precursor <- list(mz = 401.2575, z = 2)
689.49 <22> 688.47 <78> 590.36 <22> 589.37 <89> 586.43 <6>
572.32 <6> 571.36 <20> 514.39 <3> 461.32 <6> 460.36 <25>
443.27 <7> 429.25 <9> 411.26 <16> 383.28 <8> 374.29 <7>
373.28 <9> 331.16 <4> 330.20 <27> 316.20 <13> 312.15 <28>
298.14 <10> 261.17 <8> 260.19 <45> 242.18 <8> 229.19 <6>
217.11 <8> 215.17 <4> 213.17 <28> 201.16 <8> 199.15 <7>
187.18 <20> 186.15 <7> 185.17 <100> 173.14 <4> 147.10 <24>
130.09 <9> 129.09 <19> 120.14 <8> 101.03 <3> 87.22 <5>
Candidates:
  IVESILK (confidence 95%)
Modifications: none | Calculated mass: 800.5008 Da | Backbone bonds with an ion: 6 of 6 | Order not fixed by the main ion series: none
Fragment annotation: 185.17 is a2 | 589.37 is y5 | 688.47 is y6 | 260.19 is y2 | 213.17 is b2 | 460.36 is y4 | 147.10 is y1 | 590.36 is y5 isotope | 689.49 is y6 isotope | 571.36 is y5-H2O | 129.09 is y1-H2O | 411.26 is b4-H2O | 429.25 is b4 | 373.28 is y3 | 242.18 is y2-H2O | 443.27 is y4-NH3 | 461.32 is y4 isotope | 514.39 is a5

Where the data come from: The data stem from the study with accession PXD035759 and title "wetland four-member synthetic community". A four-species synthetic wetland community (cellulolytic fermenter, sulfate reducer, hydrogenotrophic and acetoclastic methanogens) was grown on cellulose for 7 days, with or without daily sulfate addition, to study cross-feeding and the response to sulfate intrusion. Conditions of this sample: organism: Ruminiclostridium cellulolyticum + Desulfovibrio vulgaris + Methanospirillum hungatei + Methanosaeta concilii; strain: H10 + Hildenborough + JF-1 + GP6; material: cells (quad-culture cell pellet); medium: modified VM medium with 10 g/L cellulose. Digestion enzyme: trypsin. For these measurements the instrument was LTQ Orbitrap Elite and fragmentation was done by HCD. Fragments were measured at unit resolution, so match them within 0.5 m/z.